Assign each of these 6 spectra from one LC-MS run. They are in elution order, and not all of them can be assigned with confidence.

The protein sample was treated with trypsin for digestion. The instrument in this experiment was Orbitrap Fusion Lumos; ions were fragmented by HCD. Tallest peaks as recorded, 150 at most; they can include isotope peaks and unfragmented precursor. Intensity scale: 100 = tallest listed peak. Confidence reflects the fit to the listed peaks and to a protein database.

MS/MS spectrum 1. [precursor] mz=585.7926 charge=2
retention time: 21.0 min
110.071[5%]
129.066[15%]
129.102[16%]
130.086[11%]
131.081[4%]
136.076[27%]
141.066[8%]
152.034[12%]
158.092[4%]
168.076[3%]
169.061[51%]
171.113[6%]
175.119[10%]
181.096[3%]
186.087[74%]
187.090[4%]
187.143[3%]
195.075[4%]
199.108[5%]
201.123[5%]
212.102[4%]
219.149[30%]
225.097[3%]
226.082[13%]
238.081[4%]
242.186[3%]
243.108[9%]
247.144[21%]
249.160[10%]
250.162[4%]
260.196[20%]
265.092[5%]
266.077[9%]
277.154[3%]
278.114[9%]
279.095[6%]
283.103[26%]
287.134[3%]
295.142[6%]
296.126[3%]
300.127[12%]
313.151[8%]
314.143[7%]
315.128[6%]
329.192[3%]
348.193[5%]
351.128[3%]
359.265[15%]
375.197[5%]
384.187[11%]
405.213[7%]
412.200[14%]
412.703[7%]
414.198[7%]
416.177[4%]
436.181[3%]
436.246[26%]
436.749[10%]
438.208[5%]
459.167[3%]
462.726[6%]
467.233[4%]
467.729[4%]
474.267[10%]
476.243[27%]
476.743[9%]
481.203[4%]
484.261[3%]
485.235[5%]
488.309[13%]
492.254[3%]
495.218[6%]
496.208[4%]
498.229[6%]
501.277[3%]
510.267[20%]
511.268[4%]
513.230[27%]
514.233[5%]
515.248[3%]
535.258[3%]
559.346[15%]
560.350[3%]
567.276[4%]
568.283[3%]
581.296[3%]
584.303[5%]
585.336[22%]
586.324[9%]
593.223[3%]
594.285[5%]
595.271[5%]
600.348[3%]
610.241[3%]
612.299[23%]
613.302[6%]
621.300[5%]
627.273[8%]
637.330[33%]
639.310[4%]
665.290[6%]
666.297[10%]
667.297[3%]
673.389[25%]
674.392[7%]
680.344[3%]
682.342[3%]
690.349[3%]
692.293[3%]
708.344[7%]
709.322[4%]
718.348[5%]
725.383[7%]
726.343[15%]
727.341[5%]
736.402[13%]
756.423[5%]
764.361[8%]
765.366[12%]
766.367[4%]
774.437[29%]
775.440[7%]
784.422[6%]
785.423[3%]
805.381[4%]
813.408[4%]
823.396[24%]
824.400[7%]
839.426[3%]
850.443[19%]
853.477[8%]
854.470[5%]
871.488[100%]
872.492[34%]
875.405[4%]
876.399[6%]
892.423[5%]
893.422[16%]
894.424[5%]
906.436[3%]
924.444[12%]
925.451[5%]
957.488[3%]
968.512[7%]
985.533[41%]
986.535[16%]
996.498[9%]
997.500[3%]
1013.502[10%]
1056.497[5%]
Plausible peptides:
- FVTPSEPVAHS (confidence 99%)
Molecular formula: C53H79N13O17
Calculated mass: 1169.5717 Da
Backbone bonds with an ion: 7 of 10
Peptide ends: one end was not made by the enzyme
Peak identities:
imm H: 110.07
a2: 219.15
y2-H2O: 225.10
y2: 243.11
b2: 247.14
y3: 314.14
b3: 348.19
y8 2+: 412.20
y8 2+ iso1: 412.70
y9 2+: 462.73
y5-H2O: 492.25
y5: 510.27
y5 iso1: 511.27
y6-H2O: 621.30
y6: 639.31
y7: 726.34
y7 iso1: 727.34
y8-H2O: 805.38
y8: 823.40
y8 iso1: 824.40
b8-H2O: 839.43
y9-H2O: 906.44
y9: 924.44
y9 iso1: 925.45

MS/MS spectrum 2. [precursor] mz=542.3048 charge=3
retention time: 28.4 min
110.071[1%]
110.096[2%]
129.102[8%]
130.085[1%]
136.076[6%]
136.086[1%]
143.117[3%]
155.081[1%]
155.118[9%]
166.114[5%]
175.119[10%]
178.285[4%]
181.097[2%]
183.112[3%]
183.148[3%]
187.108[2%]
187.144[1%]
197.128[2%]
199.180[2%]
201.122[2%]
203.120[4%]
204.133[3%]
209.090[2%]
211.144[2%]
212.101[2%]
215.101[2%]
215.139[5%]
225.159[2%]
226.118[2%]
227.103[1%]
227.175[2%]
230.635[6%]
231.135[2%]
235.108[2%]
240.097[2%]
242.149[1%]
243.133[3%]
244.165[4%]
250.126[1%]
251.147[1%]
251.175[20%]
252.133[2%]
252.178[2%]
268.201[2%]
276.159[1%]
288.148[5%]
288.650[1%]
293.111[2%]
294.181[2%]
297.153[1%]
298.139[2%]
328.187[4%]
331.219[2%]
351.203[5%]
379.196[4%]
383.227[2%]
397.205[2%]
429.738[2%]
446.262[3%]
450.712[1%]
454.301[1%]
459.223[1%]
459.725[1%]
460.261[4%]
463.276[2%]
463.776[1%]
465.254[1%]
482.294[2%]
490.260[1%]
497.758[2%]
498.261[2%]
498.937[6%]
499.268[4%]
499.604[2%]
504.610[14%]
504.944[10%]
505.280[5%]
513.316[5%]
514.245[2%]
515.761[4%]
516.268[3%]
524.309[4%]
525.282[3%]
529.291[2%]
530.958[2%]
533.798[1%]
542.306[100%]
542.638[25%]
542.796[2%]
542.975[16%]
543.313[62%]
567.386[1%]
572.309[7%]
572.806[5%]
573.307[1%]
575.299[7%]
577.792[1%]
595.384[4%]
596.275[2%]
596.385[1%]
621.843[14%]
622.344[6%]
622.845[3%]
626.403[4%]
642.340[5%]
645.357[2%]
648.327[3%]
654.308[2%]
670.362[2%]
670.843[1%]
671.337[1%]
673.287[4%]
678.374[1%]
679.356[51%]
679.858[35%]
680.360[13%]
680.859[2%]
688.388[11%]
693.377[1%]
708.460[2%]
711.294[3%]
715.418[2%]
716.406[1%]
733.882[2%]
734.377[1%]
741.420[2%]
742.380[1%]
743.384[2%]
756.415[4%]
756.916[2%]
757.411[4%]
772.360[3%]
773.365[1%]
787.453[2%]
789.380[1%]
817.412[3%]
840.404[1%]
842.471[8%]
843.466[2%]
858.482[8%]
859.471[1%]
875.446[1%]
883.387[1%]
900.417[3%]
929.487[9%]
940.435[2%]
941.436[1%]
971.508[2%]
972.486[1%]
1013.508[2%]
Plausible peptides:
- [Delta:H(2)C(2)]-LKDVLLQVDDERR (confidence 75%)
- something unlisted (confidence 25%)
Peak identities:
y2 2+: 166.11
y1: 175.12
b3-H2O 2+: 183.11
y3 2+: 230.64
y3 2+ iso1: 231.14
b2-NH3: 251.18
b2-NH3 iso1: 252.18
b2: 268.20
y4 2+: 288.15
y4 2+ iso1: 288.65
int(DVL): 328.19
y2: 331.22
b3: 383.23
y7-NH3 2+: 450.71
a4: 454.30
y7 2+: 459.22
y3: 460.26
b4: 482.29
y8 2+: 515.76
y8 2+ iso1: 516.27
prec 3+: 542.31
prec 3+ iso1: 542.64
prec 3+ iso2: 542.98
a5: 567.39
y9 2+: 572.31
y9 2+ iso1: 572.81
y9 2+ iso2: 573.31
b5: 595.38
b5 iso1: 596.39
y10 2+: 621.84
y10 2+ iso1: 622.34
y10 2+ iso2: 622.85
y11-NH3 2+: 670.84
y5-NH3: 673.29
y11 2+: 679.36
y11 2+ iso1: 679.86
y11 2+ iso2: 680.36
y11 2+ iso3: 680.86
b6: 708.46
y6-NH3: 772.36
y6-NH3 iso1: 773.37
y6: 789.38
y7-NH3: 900.42
y8-NH3: 1013.51

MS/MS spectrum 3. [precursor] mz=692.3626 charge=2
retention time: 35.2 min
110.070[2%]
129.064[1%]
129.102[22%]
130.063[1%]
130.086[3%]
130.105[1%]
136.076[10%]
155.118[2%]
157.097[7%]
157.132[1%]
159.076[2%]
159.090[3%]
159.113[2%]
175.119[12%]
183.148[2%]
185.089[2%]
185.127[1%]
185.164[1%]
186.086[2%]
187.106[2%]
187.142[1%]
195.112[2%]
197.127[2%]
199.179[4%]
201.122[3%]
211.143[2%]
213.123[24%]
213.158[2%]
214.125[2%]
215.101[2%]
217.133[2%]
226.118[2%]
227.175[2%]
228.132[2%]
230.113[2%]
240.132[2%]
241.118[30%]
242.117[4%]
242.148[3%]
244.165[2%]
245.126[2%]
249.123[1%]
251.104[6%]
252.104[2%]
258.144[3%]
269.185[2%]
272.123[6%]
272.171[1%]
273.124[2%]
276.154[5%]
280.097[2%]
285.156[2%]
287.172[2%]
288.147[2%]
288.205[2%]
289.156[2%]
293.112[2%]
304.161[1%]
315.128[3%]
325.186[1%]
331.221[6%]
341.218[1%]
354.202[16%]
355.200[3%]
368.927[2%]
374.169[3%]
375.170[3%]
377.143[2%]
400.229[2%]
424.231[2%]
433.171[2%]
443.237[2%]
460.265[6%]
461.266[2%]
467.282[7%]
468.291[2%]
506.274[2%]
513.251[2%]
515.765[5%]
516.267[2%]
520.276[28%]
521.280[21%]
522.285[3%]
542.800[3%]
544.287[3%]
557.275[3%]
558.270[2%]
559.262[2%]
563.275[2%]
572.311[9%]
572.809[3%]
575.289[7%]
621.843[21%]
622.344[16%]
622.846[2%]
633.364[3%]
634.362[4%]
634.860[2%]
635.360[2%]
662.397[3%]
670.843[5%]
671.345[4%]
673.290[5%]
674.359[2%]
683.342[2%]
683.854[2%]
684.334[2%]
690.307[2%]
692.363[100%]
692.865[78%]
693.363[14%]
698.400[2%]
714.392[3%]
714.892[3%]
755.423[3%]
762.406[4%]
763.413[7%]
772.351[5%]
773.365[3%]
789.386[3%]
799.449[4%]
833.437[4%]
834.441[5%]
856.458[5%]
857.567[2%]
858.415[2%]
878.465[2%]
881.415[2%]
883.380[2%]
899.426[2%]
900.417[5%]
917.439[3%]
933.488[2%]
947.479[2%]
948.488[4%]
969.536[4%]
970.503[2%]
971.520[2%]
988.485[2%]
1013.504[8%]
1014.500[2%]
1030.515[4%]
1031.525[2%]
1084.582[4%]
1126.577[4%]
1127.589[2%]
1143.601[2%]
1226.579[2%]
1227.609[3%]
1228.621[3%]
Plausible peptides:
- [Delta:H(2)C(2)]-DVLLQVDDERR (confidence 90%)
Calculated mass: 1382.7154 Da
Backbone bonds with an ion: 10 of 10
Peak identities:
y1: 175.12
int(VL-CO): 185.16
int(VD-CO): 187.11
int(LL-CO): 199.18
a2: 213.12
int(VL): 213.16
a2 iso1: 214.13
int(VD): 215.10
int(LL): 227.18
int(QV): 228.13
b2: 241.12
int(LQ): 242.15
y2: 331.22
int(LQV): 341.22
b3: 354.20
y3-NH3: 443.24
y3: 460.27
y3 iso1: 461.27
b4: 467.28
y8 2+: 515.77
y8 2+ iso1: 516.27
y4-H2O: 557.28
y4-NH3: 558.27
y9 2+: 572.31
y9 2+ iso1: 572.81
y4: 575.29
y10 2+: 621.84
y10 2+ iso1: 622.34
y10 2+ iso2: 622.85
y5-NH3: 673.29
prec-NH3 2+: 683.85
y5: 690.31
prec 2+: 692.36
prec 2+ iso1: 692.87
prec 2+ iso2: 693.36
y6-NH3: 772.35
y6: 789.39
y7-H2O: 899.43
y7-NH3: 900.42
y7: 917.44
y8-NH3: 1013.50
y8-NH3 iso1: 1014.50
y8: 1030.52
y8 iso1: 1031.53
y9-NH3: 1126.58
y9-NH3 iso1: 1127.59
y9: 1143.60

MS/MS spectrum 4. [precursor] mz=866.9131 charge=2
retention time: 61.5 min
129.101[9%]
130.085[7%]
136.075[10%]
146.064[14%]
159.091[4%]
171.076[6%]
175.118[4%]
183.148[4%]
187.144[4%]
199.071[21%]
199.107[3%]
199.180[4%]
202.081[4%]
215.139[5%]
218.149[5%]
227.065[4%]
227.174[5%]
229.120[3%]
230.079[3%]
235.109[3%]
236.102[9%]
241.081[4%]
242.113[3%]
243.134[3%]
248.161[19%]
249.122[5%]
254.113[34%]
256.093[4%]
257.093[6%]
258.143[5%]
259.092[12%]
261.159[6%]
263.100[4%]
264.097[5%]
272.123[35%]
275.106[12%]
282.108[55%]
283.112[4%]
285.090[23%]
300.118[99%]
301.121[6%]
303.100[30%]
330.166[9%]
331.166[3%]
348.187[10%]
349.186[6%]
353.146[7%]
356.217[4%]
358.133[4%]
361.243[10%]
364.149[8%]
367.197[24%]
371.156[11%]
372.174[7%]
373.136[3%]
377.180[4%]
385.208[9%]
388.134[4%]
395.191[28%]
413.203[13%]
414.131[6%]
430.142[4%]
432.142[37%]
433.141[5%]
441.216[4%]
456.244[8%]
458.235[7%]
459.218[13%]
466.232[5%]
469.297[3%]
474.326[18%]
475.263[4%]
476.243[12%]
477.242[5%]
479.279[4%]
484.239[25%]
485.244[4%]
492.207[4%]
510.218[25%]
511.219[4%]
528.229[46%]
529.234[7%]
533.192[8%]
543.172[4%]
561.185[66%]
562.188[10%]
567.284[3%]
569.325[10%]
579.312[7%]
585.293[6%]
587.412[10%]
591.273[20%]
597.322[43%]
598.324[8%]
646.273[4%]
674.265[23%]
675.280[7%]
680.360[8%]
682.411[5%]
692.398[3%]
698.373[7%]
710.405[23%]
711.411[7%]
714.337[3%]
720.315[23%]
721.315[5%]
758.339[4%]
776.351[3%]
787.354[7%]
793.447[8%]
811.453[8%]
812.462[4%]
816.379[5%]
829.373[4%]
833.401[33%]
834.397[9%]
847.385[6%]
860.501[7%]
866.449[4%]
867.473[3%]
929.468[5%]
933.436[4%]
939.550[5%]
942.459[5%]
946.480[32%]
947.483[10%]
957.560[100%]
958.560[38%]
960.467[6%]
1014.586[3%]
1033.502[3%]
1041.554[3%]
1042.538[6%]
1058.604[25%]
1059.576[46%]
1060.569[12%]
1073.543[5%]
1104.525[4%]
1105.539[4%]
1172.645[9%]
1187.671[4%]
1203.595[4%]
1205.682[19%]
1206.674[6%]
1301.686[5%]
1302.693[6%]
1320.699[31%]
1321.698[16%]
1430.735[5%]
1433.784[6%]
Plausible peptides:
- [Delta:H(2)C(2)]-M[Oxidation]EEEILLLEDQNSK (confidence 80%)
- something unlisted (confidence 20%)
Peak identities:
y1-H2O: 129.10
y1-NH3: 130.09
a1: 146.06
a2: 275.11
b2-H2O: 285.09
b2: 303.10
y3: 348.19
int(EIL): 356.22
int(DQN): 358.13
int(EEI): 372.17
int(EDQ): 373.14
int(EEE): 388.13
b3-H2O: 414.13
b3: 432.14
b3 iso1: 433.14
y4-H2O: 458.24
y4-NH3: 459.22
int(EILL): 469.30
y4: 476.24
y4 iso1: 477.24
a4: 533.19
b4-H2O: 543.17
b4: 561.19
b4 iso1: 562.19
y5: 591.27
a5: 646.27
b5: 674.27
y6: 720.32
y6 iso1: 721.32
b6: 787.35
y7-NH3: 816.38
y7: 833.40
y8-NH3: 929.47
y8: 946.48
y8 iso1: 947.48
y9-H2O: 1041.55
y9-NH3: 1042.54
y9: 1059.58
y10: 1172.65
y11: 1301.69
y11 iso1: 1302.69
y12: 1430.74

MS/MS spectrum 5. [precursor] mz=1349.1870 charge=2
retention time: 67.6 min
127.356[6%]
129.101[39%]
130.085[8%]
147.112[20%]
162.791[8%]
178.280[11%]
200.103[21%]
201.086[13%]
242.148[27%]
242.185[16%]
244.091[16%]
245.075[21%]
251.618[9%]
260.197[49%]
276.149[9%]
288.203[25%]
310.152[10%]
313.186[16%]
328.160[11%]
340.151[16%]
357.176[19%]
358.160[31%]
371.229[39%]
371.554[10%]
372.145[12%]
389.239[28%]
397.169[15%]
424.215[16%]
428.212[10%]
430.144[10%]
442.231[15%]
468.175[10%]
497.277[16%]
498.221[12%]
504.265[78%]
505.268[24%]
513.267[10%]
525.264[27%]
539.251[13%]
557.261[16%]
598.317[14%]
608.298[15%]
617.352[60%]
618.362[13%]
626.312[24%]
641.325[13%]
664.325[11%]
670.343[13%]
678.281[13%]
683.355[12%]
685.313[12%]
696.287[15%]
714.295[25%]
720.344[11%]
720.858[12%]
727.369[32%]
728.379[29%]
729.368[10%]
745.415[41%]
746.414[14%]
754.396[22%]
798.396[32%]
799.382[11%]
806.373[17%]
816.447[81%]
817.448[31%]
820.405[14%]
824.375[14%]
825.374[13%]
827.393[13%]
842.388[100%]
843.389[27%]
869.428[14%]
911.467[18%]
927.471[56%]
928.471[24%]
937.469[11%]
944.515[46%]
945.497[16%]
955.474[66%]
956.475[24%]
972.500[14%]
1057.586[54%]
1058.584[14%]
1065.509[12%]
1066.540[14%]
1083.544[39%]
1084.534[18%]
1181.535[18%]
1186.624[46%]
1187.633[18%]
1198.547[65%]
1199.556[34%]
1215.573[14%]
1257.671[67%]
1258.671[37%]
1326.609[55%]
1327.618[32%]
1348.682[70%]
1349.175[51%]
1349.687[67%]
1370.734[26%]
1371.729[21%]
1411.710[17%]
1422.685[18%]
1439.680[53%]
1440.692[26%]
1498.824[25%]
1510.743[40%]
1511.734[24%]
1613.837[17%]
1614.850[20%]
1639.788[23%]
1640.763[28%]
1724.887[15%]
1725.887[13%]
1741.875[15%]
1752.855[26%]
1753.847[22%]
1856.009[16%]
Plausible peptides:
- KLDGETTDLQ[Ammonia-loss]DQIAELQAQIDELK (confidence 40%)
- something unlisted (confidence 60%)
Peak identities:
y1-H2O: 129.10
y1-NH3: 130.09
y1: 147.11
int(QA): 200.10
int(AE): 201.09
int(QI): 242.15
b2: 242.19
int(DQ): 244.09
int(DE): 245.08
y2: 260.20
int(QIA): 313.19
int(QAQ): 328.16
int(DLQ[Ammonia-loss]): 340.15
int(DQI): 357.18
int(IDE): 358.16
y3-H2O: 371.23
y3: 389.24
int(DQIA): 428.21
int(QIAE): 442.23
y4: 504.27
y4 iso1: 505.27
b5-H2O: 525.26
y5: 617.35
b6-H2O: 626.31
b13 2+: 720.86
b7-H2O: 727.37
b7-H2O iso1: 728.38
y6: 745.42
y6 iso1: 746.41
y7: 816.45
y7 iso1: 817.45
b8-H2O: 842.39
b8-H2O iso1: 843.39
y8-NH3: 927.47
y8-NH3 iso1: 928.47
y8: 944.52
b9-H2O: 955.47
b9-H2O iso1: 956.48
y9: 1057.59
y9 iso1: 1058.58
b10: 1084.53
b11-H2O: 1181.54
y10: 1186.62
y10 iso1: 1187.63
y11: 1257.67
y11 iso1: 1258.67
prec 2+: 1349.18
prec 2+ iso1: 1349.69
y12: 1370.73
y12 iso1: 1371.73
b13-H2O: 1422.69
y13: 1498.82
y14: 1613.84
y14 iso1: 1614.85
b15: 1640.76
y15: 1724.89
y15 iso1: 1725.89

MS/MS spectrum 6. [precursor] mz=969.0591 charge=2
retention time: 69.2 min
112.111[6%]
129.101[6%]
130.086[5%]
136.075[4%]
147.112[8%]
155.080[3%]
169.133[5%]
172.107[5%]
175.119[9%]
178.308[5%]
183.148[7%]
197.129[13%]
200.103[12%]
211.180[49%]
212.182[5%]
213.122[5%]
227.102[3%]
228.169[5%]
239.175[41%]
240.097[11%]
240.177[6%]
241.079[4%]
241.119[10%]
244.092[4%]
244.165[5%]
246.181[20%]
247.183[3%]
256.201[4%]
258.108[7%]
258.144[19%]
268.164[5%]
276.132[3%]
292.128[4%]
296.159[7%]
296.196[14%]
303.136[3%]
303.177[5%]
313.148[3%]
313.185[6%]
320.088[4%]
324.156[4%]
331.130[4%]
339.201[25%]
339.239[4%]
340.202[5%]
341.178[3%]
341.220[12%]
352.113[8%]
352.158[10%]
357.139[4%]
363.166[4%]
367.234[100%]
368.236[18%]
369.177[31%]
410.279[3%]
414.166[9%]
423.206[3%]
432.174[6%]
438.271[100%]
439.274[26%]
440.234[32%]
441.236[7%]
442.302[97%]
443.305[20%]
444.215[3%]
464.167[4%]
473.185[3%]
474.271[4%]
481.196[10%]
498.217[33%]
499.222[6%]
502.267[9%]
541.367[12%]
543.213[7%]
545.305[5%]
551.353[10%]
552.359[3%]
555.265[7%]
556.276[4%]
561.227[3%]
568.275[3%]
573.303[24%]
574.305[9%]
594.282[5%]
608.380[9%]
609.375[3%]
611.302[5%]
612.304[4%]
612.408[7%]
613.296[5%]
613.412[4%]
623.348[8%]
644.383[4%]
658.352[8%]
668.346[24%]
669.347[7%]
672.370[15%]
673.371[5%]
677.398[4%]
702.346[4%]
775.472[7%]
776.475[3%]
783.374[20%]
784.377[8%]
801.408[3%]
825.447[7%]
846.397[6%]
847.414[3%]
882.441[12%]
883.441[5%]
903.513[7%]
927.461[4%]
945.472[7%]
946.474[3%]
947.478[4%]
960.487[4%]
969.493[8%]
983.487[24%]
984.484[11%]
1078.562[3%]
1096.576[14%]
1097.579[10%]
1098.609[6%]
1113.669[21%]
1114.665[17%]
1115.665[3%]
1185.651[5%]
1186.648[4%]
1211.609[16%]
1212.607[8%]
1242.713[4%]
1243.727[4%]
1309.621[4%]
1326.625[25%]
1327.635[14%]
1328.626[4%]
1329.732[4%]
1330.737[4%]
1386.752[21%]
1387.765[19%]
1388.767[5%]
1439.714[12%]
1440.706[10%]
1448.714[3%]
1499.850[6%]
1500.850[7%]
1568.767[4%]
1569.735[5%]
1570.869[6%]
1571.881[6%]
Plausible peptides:
- [Delta:H(2)C(2)]-VLQALGSEPIQYAVPVVK (confidence 90%)
Calculated mass: 1936.1033 Da
Backbone bonds with an ion: 14 of 17
Peak identities:
y1-H2O: 129.10
y1-NH3: 130.09
imm Y: 136.08
y1: 147.11
int(VP-CO): 169.13
int(QA-CO): 172.11
int(VP): 197.13
int(QA): 200.10
a2: 211.18
a2 iso1: 212.18
int(EP): 227.10
y2-H2O: 228.17
b2: 239.18
b2 iso1: 240.18
y2: 246.18
y2 iso1: 247.18
int(LGS): 258.14
int(AVP): 268.16
int(QY): 292.13
int(VPV): 296.20
int(LQA): 313.19
int(PIQ): 339.20
a3: 339.24
int(PIQ) iso1: 340.20
int(QYA): 363.17
b3: 367.23
b3 iso1: 368.24
b4: 438.27
b4 iso1: 439.27
y4: 442.30
y4 iso1: 443.31
int(PIQY): 502.27
y5: 541.37
b5: 551.35
b5 iso1: 552.36
int(PIQYA): 573.30
int(PIQYA) iso1: 574.31
b6: 608.38
y6: 612.41
y6 iso1: 613.41
int(PIQYAV): 672.37
int(PIQYAV) iso1: 673.37
b7-H2O: 677.40
y7: 775.47
y7 iso1: 776.48
y8: 903.51
y10: 1113.67
y10 iso1: 1114.67
y10 iso2: 1115.67
y11: 1242.71
y11 iso1: 1243.73
y12: 1329.73
y12 iso1: 1330.74
y13: 1386.75
y13 iso1: 1387.77
y13 iso2: 1388.77
y14: 1499.85
y14 iso1: 1500.85
y15: 1570.87
y15 iso1: 1571.88